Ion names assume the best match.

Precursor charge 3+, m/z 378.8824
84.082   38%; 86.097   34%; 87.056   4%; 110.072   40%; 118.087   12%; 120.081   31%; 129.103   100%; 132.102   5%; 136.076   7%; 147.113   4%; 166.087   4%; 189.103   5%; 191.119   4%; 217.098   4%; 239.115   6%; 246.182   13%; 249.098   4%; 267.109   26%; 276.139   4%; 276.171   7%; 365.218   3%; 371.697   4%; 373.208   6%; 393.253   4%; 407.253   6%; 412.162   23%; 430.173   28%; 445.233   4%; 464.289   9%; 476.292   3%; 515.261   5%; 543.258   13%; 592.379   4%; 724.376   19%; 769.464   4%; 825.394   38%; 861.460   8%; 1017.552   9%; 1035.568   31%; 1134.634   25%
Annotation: 118.087 is y1; 246.182 is y2; 393.253 is y3; 464.289 is y4; 592.379 is y5; 267.109 is b2; 430.173 is b3; 543.258 is b4; 371.697 is b6^2+; 445.233 is b7^2+; 1017.552 is b8; 249.098 is b2-H2O; 412.162 is b3-H2O; 724.376 is b6-H2O; 239.115 is a2; 515.261 is a4; 373.208 is parent-NH3^3+; 1134.634 is parent; 276.171 is int. FK; 84.082 is immonium K-NH3; 86.097 is immonium L/I; 110.072 is immonium H; 120.081 is immonium F; 136.076 is immonium Y
Putative peptide: HEYLKAFKV
Conf.: 99%
Modified residues: none
Monoisotopic mass: 1133.6233 Da
Error: +1.8 ppm
Matched intensity: 62%
Bonds covered: 7 of 8
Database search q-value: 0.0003
Source protein: Lactadherin (MFGE8, Q08431)
Residues: 152-160
Organism: Homo sapiens
Precursor neutral mass: 1133.625 Da
Order not fixed by the main ion series: H1-E2

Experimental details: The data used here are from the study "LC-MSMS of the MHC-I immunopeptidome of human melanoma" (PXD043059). The biological material was derived from Homo sapiens. Sample conditions: extract: MHC class I immunoprecipitated peptides. The peptides went into the measurement without being digested by a protease. Mass spectrometer: orbitrap.